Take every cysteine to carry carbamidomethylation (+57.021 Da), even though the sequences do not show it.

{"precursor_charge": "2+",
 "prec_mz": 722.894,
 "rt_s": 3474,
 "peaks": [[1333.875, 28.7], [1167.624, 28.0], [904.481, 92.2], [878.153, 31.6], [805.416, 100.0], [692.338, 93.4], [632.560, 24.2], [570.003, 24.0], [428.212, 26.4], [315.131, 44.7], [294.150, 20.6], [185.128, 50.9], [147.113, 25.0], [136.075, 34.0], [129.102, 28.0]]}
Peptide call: IAENLVIGNKDMK [very strong]
Modifications: none; Chemical formula: C62H109N17O20S; Calculated monoisotopic mass: 1443.7755 Da; Share of listed intensity explained: 75%; Precursor neutral mass: 1443.773 Da; Order taken from the database: I1-A2, E3-N4, G8-D11
Matched peaks: 129.10 is y1-H2O+, 147.11 is y1+, 185.13 is b2+, 315.13 is int(AEN), 428.21 is b4+, 692.34 is y6+, 805.42 is y7+, 904.48 is y8+, 1167.62 is b11+

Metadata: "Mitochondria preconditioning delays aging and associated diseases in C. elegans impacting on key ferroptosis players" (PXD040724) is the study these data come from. The sample was obtained from Caenorhabditis elegans. Sample conditions: material: whole worms; extract: tryptic digest of worm lysate. The protein sample was treated with trypsin for digestion. Analysis was carried out on Q Exactive.